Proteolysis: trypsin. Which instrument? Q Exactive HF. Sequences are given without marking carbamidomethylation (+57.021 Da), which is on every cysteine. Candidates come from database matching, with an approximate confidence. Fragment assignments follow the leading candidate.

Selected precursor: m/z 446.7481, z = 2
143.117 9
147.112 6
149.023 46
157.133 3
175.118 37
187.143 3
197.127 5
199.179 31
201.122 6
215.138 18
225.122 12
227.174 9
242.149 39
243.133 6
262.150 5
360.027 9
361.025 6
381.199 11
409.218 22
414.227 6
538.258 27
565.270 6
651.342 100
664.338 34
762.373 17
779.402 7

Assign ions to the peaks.
175.118 y1 +R, 262.150 y2 +S, 409.218 y3 +F, 538.258 y4 +E, 651.342 y5 +I, 779.402 y6 +Q, 242.149 b2 +LQ, 762.373 y6-NH3, 381.199 y6-H2O++, 225.122 b2-NH3, 215.138 internal IE-CO, 243.133 internal IE

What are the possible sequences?
LQIEFSR (confidence 99%)

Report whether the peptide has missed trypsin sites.
Zero.

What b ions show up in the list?
b2.

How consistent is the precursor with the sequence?
Theoretical m/z = 446.7480, thus error = +0.3 ppm.

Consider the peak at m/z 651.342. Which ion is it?
The ion at m/z 651.342 is y5, corresponding to the last 5 residues (IEFSR), charge 1+.